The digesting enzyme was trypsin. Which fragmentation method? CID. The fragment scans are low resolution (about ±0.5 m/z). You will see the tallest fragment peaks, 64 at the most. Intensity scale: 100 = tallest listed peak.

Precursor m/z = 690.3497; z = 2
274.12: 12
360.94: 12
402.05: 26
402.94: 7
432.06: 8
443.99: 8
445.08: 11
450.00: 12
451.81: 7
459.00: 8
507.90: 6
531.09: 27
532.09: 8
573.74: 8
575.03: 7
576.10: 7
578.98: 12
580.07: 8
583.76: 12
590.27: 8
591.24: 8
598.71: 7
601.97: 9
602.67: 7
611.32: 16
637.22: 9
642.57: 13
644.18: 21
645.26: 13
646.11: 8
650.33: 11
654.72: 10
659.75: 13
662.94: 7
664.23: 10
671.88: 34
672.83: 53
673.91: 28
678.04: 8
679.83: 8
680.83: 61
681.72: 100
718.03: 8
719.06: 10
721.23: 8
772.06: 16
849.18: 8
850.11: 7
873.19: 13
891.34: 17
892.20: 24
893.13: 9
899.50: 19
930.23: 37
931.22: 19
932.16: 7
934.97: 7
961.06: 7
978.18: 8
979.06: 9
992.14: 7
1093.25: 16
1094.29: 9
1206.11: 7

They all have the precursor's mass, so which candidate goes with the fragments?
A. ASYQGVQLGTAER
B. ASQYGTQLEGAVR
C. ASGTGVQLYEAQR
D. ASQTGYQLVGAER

Answer: B
Matched b and y fragment ions: 6 for A, 13 for B, 3 for C and 10 for D.

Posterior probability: 99%
Labelled peaks: 274.12 = y2 | 402.05 = y4 | 402.94 = y4 13C | 432.06 = b4-H2O | 450.00 = b4 | 531.09 = y5 | 532.09 = y5 13C | 590.27 = b6-H2O | 591.24 = b6-NH3 | 611.32 = y11++ | 644.18 = y6 | 654.72 = y12++ | 718.03 = b7-H2O | 719.06 = b7-NH3 | 772.06 = y7 | 849.18 = b8 | 873.19 = y8 | 930.23 = y9 | 931.22 = y9 13C | 978.18 = b9 | 1093.25 = y10 | 1094.29 = y10 13C